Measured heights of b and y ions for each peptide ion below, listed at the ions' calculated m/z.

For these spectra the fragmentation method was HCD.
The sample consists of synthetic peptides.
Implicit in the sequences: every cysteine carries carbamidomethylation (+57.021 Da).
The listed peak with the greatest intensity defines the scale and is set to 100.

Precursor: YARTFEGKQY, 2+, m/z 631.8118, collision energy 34
-----
953.484 [100] b8
541.275 [68] b9++
768.367 [53] b6
825.389 [52] b7
182.081 [19] y1
310.140 [15] y2
391.209 [13] b3
639.325 [12] b5
477.246 [10] b8++
550.280 [10] y9++
235.108 [5] b2
492.257 [5] b4
438.235 [3] y3
495.256 [3] y4
514.762 [2] y8++
1028.516 [2] y8
1081.542 [2] b9
1099.553 [2] y9
-----

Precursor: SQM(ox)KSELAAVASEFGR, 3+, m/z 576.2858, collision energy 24
-----
666.321 [100] y6
595.283 [75] y5
481.734 [74] b9++
531.268 [33] b10++
446.216 [32] b8++
962.461 [31] b9
765.389 [27] y7
508.251 [16] y4
836.426 [16] y8
379.209 [14] y3
566.787 [11] b11++
891.424 [11] b8
383.198 [8] y7++
410.697 [7] b7++
820.387 [7] b7
216.098 [5] b2
707.303 [5] b6
907.463 [5] y9
333.664 [4] y6++
756.380 [4] y14++
232.140 [3] y2
1061.530 [3] b10
298.145 [2] y5++
418.717 [2] y8++
491.228 [2] b4
610.303 [2] b12++
175.119 [1] y1
363.133 [1] b3
454.235 [1] y9++
-----

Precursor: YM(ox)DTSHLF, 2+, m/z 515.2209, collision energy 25
-----
719.336 [100] y6
376.139 [40] b6++
866.371 [38] y7
432.681 [35] b7++
751.272 [32] b6
311.106 [25] b2
279.170 [17] y2
166.086 [16] y1
604.309 [13] y5
433.689 [12] y7++
426.133 [8] b3
864.356 [8] b7
416.229 [6] y3
503.261 [6] y4
527.181 [2] b4
614.213 [2] b5
-----

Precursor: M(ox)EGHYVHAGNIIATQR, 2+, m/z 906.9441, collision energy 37
-----
1080.591 [100] y10
943.532 [67] y9
1179.659 [54] y11
872.495 [46] y8
1342.723 [30] y12
471.166 [27] b4
175.119 [22] y1
634.229 [17] b5
475.262 [16] y4
588.346 [11] y5
334.107 [10] b3
277.085 [9] b2
540.799 [9] y10++
733.297 [9] b6
404.225 [7] y3
768.905 [7] y14++
303.178 [6] y2
701.430 [6] y6
556.733 [5] b10++
815.473 [4] y7
613.275 [3] b11++
740.394 [3] y13++
833.426 [3] y15++
870.356 [2] b7
-----

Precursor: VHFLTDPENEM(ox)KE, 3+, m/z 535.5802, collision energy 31
-----
713.362 [100] b6
446.689 [64] y7++
666.276 [53] y5
148.060 [46] y1
237.135 [41] b2
384.203 [36] b3
497.287 [21] b4
423.191 [19] y3
552.233 [12] y4
795.319 [12] y6
598.335 [9] b5
810.414 [9] b7
276.155 [8] y2
405.711 [8] b7++
892.372 [8] y7
939.457 [7] b8
357.184 [6] b6++
-----

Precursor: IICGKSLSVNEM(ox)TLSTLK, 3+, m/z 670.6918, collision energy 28
-----
892.450 [100] y16++
875.939 [86] b16++
227.175 [36] b2
1052.529 [29] y9
809.444 [21] y7
448.277 [19] y4
662.408 [19] y6
938.486 [19] y8
812.435 [15] y15++
859.471 [15] b8
948.992 [14] y17++
147.113 [12] y1
361.245 [10] y3
561.361 [10] y5
659.354 [10] b6
958.539 [10] b9
260.197 [8] y2
387.206 [8] b3
1238.630 [8] y11
526.768 [7] y9++
772.439 [7] b7
536.795 [3] b10++
576.302 [3] y10++
1151.598 [3] y10
-----

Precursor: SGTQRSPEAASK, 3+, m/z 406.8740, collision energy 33
-----
147.113 [100] y1
487.257 [79] y9++
234.145 [75] y2
566.291 [67] y11++
537.781 [60] y10++
376.219 [57] y4
145.061 [38] b2
423.227 [38] y8++
305.182 [28] y3
602.314 [23] y6
505.262 [17] y5
301.661 [14] y6++
985.470 [14] b10
617.300 [12] b6
689.346 [10] y7
530.268 [9] b5
-----

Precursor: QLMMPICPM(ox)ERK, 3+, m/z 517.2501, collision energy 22
-----
523.760 [100] y8++
654.800 [22] y10++
589.280 [20] y9++
676.345 [7] y5
242.150 [4] b2
418.691 [4] y6++
338.676 [3] y5++
475.233 [2] y7++
711.342 [2] y11++
836.375 [2] y6
373.190 [1] b3
-----

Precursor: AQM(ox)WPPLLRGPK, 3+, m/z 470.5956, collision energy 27
-----
439.285 [100] y8++
605.842 [86] y10++
532.324 [41] y9++
200.103 [33] b2
877.562 [32] y8
780.509 [23] y7
347.138 [14] b3
390.758 [11] y7++
147.113 [9] y1
570.372 [8] y5
632.337 [8] b11++
669.871 [5] y11++
683.456 [4] y6
457.288 [3] y4
533.218 [3] b4
244.166 [2] y2
301.187 [2] y3
583.811 [2] b10++
630.270 [2] b5
-----

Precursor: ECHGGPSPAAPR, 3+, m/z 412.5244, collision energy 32
-----
511.299 [100] y5
414.246 [86] y4
256.153 [49] y5++
343.209 [34] y3
541.182 [23] b5
272.172 [18] y2
175.119 [12] y1
598.331 [10] y6
427.139 [7] b3
725.267 [7] b7
484.161 [5] b4
319.621 [2] b6++
363.137 [1] b7++
638.235 [1] b6
809.426 [1] y9
-----

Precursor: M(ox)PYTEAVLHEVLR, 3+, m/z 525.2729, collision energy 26
-----
583.830 [100] y10++
665.362 [75] y11++
713.888 [62] y12++
533.306 [40] y9++
653.373 [40] y5
327.190 [37] y5++
516.314 [37] y4
468.785 [28] y8++
383.732 [22] y6++
245.095 [17] b2
766.457 [17] y6
808.355 [13] b7
408.159 [12] b3
529.752 [12] b9++
387.271 [10] y3
433.266 [8] y7++
709.286 [8] b6
175.119 [7] y1
594.274 [5] b10++
921.439 [5] b8
288.203 [3] y2
509.206 [3] b4
638.249 [3] b5
643.808 [3] b11++
865.525 [3] y7
936.562 [3] y8
-----

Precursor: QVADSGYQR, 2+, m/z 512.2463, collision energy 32
-----
796.358 [100] y7
610.294 [77] y5
725.321 [47] y6
523.262 [26] y4
175.119 [13] y1
895.427 [9] y8
228.134 [8] b2
303.178 [8] y2
466.241 [7] y3
299.171 [3] b3
305.651 [2] y5++
-----